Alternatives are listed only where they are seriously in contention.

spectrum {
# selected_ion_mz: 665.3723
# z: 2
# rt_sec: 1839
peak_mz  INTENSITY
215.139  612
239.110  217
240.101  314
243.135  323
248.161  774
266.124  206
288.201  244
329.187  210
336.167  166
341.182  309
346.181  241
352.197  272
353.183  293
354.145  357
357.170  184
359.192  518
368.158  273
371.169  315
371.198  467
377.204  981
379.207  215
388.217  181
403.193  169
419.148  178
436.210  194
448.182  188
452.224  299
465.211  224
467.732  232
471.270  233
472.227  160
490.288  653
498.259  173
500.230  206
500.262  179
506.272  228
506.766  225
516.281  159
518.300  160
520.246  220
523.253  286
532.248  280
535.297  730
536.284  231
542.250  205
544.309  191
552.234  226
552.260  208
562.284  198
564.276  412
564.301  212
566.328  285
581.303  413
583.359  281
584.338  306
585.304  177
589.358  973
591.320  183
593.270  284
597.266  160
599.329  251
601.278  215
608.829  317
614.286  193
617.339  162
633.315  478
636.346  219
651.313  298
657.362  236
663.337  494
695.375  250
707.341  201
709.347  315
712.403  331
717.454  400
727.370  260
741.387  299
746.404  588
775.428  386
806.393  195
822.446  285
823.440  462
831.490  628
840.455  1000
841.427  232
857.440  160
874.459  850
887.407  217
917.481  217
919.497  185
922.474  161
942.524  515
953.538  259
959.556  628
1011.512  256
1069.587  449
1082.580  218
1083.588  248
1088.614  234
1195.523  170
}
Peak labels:
- 248.161: y2
- 377.204: y3
- 490.288: y4
- 589.358: y5
- 717.454: y6
- 831.490: y7
- 959.556: y8
- 544.309: y9^2
- 608.829: y10^2
- 243.135: b2
- 371.198: b3
- 741.387: b6
- 840.455: b7
- 953.538: b8
- 1082.580: b9
- 359.192: y3-H2O
- 942.524: y8-NH3
- 471.270: y8-H2O^2
- 1069.587: y9-H2O
- 535.297: y9-H2O^2
- 353.183: b3-H2O
- 822.446: b7-H2O
- 823.440: b7-NH3
- 215.139: a2
- 371.169: int. QQN
- 1083.588: b9 iso1
Leading candidate: LEQQNKVLETK (almost certain)
Molecular formula: C57H100N16O20 | Bonds covered: 9 of 10 | Source protein: Keratin, type II cytoskeletal 6A (KRT6A, P02538) | Order not shown by the fragments: T10-K11

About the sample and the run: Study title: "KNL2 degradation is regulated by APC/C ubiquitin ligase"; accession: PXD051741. Organism of origin: Arabidopsis thaliana. Recorded for this sample: extract: IgG bead affinity purification, in-gel tryptic digest. Proteolysis: trypsin. Tandem mass spectra were obtained on maXis.